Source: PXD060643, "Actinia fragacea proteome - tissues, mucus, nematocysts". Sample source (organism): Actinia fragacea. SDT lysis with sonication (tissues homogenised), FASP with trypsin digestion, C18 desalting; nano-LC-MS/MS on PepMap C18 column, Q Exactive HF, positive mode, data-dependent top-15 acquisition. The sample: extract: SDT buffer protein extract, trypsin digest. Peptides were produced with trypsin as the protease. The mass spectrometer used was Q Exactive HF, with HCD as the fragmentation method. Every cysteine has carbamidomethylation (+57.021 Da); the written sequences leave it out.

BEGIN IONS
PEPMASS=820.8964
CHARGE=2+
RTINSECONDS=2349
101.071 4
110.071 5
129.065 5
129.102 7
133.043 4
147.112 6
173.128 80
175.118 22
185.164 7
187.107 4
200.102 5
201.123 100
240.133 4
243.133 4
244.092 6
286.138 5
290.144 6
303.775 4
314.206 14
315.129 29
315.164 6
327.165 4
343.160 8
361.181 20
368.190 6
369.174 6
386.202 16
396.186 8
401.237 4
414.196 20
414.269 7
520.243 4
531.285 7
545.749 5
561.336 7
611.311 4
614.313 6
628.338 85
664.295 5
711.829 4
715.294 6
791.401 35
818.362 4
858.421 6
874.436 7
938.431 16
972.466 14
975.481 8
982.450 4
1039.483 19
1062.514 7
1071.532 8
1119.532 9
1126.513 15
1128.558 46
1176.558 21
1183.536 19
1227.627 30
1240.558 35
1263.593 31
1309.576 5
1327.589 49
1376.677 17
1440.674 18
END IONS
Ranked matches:
1) LSLSPNM[+15.9949]NTYLTDR (90%)
Modified residues: oxidation on M7
Formula: C69H113N19O25S
Error: -5.7 ppm
Bond coverage: 5 of 13
Protein: Allatostatin-A receptor-like (LOC116298286, A0A6P8I1X3)
Position in protein: 352-365
Residues the ladder does not order: L1-S2, P5-T12
Marked peaks:
  173.128 a2
  175.118 y1
  201.123 b2
  290.144 y2
  314.206 b3
  401.237 b4
  664.295 y11++
  711.829 y12-H2O++
  1176.558 y10-CH4SO
  1240.558 y10
  1263.593 y11-CH4SO
  1309.576 y11-H2O
  1327.589 y11
  1376.677 y12-CH4SO
  1440.674 y12
Probably co-isolated: AGADVVGVNCHFGPIK (2+, m/z 820.91): b2 129.065, y1 147.112, b3 200.102, b4 315.129, b5 414.196, y4 414.269, y5 561.336, y7 858.421, y8 972.466, y9 1071.532, y10 1128.558, y11 1227.627